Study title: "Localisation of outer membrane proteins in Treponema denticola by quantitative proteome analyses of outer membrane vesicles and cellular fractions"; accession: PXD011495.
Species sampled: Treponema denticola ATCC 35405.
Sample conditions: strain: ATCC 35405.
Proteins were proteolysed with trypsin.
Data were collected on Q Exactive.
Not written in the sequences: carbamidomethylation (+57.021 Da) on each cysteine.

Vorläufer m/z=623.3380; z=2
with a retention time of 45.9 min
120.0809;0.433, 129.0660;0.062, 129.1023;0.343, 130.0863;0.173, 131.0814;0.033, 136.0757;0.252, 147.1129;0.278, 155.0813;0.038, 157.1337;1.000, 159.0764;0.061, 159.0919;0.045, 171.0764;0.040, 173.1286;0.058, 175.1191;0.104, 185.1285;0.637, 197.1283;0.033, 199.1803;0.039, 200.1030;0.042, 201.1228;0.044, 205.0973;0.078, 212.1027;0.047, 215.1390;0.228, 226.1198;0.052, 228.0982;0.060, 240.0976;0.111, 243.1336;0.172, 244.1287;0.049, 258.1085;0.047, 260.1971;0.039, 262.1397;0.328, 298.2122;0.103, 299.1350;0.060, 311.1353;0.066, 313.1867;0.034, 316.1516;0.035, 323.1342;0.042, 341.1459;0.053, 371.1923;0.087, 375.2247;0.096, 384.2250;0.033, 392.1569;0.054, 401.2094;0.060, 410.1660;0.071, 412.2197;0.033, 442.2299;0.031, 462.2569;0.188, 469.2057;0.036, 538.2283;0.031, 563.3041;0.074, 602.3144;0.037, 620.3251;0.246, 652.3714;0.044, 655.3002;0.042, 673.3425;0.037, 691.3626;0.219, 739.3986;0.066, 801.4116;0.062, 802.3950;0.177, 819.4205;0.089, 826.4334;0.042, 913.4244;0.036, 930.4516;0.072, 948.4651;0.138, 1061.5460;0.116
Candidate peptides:
1) AILEQAGTSIDK 0.99
Mods: none; Calculated monoisotopic mass: 1244.6612 Da; Precursor mass error: +0.2 ppm; Taxon: Treponema denticola; Order taken from the database: A1-I2
Annotated peaks:
ion	m/z
y1	147.11
y2	262.14
y3	375.22
y4	462.26
y5	563.30
y6	620.33
y7	691.36
y8	819.42
y9	948.47
y10	1061.55
b2	185.13
b3	298.21
y1-H2O	129.10
y1-NH3	130.09
y2-H2O	244.13
y6-H2O	602.31
y8-H2O	801.41
y8-NH3	802.40
y8-H2O 2+	401.21
y9-H2O	930.45
a2	157.13
internal AG	129.07
internal GT-CO	131.08
internal GT	159.08
internal SI-CO	173.13
internal QA	200.10
internal SI	201.12
internal LE-CO	215.14
internal EQ-H2O	240.10
internal LE	243.13
internal EQ	258.11
internal SID	316.15
internal LEQ	371.19
internal LEQA	442.23